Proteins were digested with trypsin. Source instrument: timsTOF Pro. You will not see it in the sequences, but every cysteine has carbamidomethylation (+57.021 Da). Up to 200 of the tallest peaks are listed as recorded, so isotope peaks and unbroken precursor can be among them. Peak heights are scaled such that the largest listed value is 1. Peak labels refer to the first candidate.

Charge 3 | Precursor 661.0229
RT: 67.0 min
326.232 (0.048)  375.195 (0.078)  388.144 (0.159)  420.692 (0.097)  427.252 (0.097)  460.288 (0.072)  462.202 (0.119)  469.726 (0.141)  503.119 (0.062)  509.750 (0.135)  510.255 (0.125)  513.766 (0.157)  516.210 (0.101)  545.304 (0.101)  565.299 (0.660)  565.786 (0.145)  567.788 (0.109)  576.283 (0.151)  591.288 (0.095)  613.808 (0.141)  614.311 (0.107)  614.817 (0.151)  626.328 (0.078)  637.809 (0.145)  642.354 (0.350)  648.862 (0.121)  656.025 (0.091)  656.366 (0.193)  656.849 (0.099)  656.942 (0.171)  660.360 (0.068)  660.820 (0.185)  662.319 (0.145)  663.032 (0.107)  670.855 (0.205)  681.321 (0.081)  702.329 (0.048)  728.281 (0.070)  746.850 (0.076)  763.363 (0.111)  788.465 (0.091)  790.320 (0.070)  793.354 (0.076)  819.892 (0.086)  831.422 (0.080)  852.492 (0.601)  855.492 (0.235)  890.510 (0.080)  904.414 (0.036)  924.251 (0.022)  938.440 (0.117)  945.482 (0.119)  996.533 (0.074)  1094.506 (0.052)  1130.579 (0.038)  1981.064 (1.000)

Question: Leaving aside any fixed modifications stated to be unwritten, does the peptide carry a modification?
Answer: The answer is no.

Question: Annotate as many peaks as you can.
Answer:
m/z 388.144: b4
m/z 516.210: b5
m/z 545.304: y4
m/z 565.299: b10(2+)
m/z 613.808: b11(2+)
m/z 614.311: b11(2+) M+1
m/z 614.817: b11(2+) M+2
m/z 642.354: y5
m/z 788.465: y13-H2O(2+)
m/z 790.320: b7
m/z 852.492: y7
m/z 890.510: y15(2+)
m/z 1981.064: precursor

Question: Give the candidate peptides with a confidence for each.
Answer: SNADQHHLLLPIPQIER
Match confidence: secure
Close rivals: none found

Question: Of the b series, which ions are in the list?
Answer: b4, b5, b7, b10 and b11.

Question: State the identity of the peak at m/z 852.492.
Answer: The identity of the m/z 852.492 peak is y7: the last 7 residues (PIPQIER), charge 1+.